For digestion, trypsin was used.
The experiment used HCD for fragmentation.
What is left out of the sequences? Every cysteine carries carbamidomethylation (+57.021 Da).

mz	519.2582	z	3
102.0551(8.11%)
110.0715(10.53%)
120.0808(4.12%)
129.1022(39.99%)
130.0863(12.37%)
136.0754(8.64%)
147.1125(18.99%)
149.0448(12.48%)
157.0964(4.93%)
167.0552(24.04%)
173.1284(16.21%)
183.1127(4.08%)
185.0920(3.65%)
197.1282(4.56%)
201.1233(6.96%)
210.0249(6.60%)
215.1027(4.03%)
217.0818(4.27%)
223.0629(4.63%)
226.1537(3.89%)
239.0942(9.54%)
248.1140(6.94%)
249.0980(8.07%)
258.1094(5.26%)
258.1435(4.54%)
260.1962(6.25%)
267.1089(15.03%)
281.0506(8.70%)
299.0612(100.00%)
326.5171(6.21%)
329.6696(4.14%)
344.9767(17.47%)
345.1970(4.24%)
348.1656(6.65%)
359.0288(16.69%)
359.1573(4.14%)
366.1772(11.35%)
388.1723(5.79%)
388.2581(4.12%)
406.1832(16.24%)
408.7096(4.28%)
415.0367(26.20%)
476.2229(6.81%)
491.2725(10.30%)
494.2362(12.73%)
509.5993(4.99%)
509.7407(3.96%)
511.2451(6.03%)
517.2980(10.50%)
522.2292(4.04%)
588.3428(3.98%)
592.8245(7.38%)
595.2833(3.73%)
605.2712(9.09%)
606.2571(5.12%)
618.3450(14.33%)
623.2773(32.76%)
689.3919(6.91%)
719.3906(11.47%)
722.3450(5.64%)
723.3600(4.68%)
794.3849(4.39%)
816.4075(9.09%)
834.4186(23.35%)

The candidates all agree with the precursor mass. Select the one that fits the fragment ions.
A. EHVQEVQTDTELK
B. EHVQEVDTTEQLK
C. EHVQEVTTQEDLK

Answer: B

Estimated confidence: firm, 99%
Fragment ions: 102.0551 (a1+), 110.0715 (imm. H), 129.1022 (y1-H2O+), 130.0863 (y1-NH3+), 147.1125 (y1+), 249.0980 (b2-H2O+), 260.1962 (y2+), 267.1089 (b2+), 348.1656 (b3-H2O+), 359.1573 (int. TEQ), 366.1772 (b3+), 388.2581 (y3+), 408.7096 (y7-H2O++), 476.2229 (b4-H2O+), 494.2362 (b4+), 517.2980 (y4+), 595.2833 (a5+), 605.2712 (b5-H2O+), 606.2571 (b5-NH3+), 618.3450 (y5+), 623.2773 (b5+), 719.3906 (y6+), 722.3450 (b6+), 816.4075 (y7-H2O+), 834.4186 (y7+)